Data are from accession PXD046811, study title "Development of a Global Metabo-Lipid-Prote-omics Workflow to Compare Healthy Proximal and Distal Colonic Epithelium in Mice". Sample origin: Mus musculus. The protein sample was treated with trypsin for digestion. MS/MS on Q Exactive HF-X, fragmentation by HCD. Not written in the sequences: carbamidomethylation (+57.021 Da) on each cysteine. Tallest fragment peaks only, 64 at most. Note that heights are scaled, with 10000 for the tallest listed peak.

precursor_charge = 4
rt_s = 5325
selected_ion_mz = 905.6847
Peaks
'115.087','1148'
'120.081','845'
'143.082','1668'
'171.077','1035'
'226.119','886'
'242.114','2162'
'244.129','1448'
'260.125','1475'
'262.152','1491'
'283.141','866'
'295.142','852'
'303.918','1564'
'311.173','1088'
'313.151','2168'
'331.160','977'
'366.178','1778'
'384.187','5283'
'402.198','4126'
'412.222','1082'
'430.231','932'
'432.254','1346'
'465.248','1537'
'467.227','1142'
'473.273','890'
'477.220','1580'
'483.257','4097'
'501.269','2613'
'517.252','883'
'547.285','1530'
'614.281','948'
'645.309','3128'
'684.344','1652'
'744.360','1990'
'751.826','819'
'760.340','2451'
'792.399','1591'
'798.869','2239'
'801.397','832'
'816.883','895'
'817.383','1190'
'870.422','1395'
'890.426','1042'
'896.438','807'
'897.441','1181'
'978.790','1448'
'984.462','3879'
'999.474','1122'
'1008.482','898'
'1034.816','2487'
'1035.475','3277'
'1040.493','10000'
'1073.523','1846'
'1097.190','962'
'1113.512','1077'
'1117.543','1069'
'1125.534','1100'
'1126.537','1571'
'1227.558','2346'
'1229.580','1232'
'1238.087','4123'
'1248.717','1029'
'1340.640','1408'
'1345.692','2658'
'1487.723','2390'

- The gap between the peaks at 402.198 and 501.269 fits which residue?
  The gap comes to 99.071. The residue that fits is valine (V), residue mass 99.068.

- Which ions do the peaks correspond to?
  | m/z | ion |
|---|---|
| 115.09 | a2 |
| 120.08 | F immonium |
| 143.08 | b2 |
| 226.12 | b3-18 |
| 242.11 | int ATS-18 |
| 244.13 | b3 |
| 260.13 | int ATS |
| 262.15 | y2 |
| 283.14 | int APN |
| 313.15 | b4-18 |
| 331.16 | b4 |
| 384.19 | b5-18 |
| 402.20 | b5 |
| 432.25 | y4 |
| 473.27 | a6 |
| 477.22 | int PNHQ |
| 483.26 | b6-18 |
| 501.27 | b6 |
| 517.25 | int PAPNH |
| 547.29 | y5 |
| 614.28 | y10^2 |
| 645.31 | int PAPNHQ |
| 684.34 | y6 |
| 744.36 | y12^2 |
| 792.40 | y13-17^2 |
| 870.42 | y7 |
| 984.46 | y24^3 |
| 999.47 | y8 |
| 1040.49 | y26^3 |
| 1073.52 | y27^3 |
| 1097.19 | y28^3 |
| 1113.51 | y9 |
| 1227.56 | y10 |
| 1229.58 | y20-17^2 |
| 1238.09 | y20^2 |
| 1340.64 | y11 |
| 1487.72 | y12 |

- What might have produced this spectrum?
  AATSAVPAPNHQPEVFCNQIFINNEWHDAVSR
Match confidence: 99%

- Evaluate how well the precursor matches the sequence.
  theoretical_mz=905.6838; error=+1.0 ppm.

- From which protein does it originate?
  Aldehyde dehydrogenase, mitochondrial (Aldh2, P47738), residues 22 to 53.